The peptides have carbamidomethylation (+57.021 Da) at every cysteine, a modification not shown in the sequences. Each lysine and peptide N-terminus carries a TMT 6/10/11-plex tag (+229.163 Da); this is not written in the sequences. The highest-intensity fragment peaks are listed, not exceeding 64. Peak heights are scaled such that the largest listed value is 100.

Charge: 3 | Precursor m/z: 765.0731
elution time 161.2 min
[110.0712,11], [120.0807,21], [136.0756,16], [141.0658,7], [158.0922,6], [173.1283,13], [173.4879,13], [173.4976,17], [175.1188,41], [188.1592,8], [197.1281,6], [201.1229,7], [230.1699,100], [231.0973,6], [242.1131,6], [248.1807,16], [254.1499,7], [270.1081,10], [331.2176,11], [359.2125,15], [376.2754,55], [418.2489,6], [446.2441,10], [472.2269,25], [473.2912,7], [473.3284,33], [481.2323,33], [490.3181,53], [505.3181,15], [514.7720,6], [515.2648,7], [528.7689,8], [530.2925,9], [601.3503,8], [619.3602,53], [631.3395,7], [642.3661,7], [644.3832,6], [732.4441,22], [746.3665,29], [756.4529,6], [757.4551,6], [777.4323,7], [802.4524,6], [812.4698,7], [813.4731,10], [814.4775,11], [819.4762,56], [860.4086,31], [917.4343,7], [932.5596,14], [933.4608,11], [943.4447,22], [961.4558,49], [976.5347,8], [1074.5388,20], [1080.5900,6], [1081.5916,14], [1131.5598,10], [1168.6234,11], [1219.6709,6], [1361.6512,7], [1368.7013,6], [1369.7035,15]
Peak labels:
376.2754	y1+
490.3181	y2+
619.3602	y3+
732.4441	y4+
819.4762	y5+
932.5596	y6+
1219.6709	y9+
530.2925	b2+
631.3395	b3+
746.3665	b4+
860.4086	b5+
961.4558	b6+
1074.5388	b7+
1131.5598	b8+
1361.6512	b10+
473.2912	y2-NH3+
601.3503	y3-H2O+
802.4524	y5-NH3+
943.4447	b6-H2O+
933.4608	a6+
173.1283	internal IS-CO
201.1229	internal IS
231.0973	internal TE
230.1699	cleaved tag
Best hit: WNTDNTLGTEISLENK, probability 99%
PTMs: only the fixed ones | Molecular formula: C94[13C]8H163N23[15N]2O34 | Share of listed intensity explained: 56% | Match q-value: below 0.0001 | Stretches of unproven order: W1-N2, T9-E10

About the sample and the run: Species of origin: Sus scrofa domesticus. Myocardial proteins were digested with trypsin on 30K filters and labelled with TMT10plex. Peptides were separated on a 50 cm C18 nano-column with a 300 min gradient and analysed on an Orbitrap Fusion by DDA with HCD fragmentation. Experimental condition: strain: Large White; material: myocardial tissue. For digestion, trypsin was used. The spectra come from Orbitrap Fusion, and fragmentation was by HCD.